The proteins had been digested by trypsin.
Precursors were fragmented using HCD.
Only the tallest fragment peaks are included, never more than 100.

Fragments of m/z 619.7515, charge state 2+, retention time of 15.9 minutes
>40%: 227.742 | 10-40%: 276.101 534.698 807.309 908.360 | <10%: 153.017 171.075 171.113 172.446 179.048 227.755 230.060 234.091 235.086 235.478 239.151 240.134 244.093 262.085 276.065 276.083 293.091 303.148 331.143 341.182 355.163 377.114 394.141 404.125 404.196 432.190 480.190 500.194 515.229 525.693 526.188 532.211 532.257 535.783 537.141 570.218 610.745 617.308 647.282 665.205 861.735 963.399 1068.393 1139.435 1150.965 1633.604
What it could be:
  VC(cam)ATDEDGESR: 40%
  VC(cam)TADEDGESR: 35%
  none of these: 25%
Two adjacent residues could be the other way round.
Precursor neutral mass: 1237.488 Da
Peak annotations, assuming the first: 303.148 (a3); 331.143 (b3); 404.196 (a4); 432.190 (b4); 570.218 (y10²⁺); 610.745 (precursor-H2O²⁺); 807.309 (y7); 908.360 (y8); 1139.435 (y10)